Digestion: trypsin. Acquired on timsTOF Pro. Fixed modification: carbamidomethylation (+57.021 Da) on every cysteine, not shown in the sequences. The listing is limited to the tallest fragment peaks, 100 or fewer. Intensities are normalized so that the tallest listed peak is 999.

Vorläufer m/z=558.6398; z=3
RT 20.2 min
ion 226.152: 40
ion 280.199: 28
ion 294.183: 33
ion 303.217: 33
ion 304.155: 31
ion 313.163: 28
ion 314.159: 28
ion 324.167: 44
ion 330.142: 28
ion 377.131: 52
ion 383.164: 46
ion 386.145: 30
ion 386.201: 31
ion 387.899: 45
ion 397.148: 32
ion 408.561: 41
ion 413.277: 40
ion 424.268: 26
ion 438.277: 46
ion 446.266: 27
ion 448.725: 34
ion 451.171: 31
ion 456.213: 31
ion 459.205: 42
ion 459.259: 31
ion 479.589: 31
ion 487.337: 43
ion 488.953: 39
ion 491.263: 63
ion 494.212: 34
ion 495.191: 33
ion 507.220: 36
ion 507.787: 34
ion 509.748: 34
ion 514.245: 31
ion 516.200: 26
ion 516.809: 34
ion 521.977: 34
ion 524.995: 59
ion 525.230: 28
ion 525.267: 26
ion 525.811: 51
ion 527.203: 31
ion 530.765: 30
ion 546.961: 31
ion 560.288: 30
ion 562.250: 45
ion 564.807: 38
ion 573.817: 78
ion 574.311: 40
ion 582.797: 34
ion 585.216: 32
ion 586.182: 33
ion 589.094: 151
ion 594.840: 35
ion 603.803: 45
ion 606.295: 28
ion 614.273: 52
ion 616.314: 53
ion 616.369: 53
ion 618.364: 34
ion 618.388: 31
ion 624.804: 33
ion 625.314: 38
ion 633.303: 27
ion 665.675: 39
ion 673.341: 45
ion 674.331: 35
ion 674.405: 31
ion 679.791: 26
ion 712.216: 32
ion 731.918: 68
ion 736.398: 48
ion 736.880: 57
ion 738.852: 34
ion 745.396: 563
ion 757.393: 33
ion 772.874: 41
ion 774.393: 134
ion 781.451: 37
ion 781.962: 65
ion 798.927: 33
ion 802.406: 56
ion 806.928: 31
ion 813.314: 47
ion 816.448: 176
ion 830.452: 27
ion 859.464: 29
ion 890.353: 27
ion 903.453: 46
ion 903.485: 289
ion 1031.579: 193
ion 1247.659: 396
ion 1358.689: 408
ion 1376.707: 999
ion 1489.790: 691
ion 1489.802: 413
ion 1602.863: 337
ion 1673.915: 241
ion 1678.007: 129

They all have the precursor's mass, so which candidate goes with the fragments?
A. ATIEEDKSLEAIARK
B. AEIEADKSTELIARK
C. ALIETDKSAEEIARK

C. b and y ions with a match: 3 for A, 4 for B and 12 for C.

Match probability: 0.99
Peak annotations:
303.22 → y2
487.34 → y4
616.37 → y5
816.45 → y7
903.49 → y8
1031.58 → y9
573.82 → y10++
1247.66 → y11
1376.71 → y12
1489.79 → y13
745.40 → y13++
1602.86 → y14
507.79 → y9-NH3++
564.81 → y10-H2O++
1358.69 → y12-H2O
736.40 → y13-H2O++
736.88 → y13-NH3++
280.20 → b3-H2O
625.31 → b6-H2O
1673.92 → prec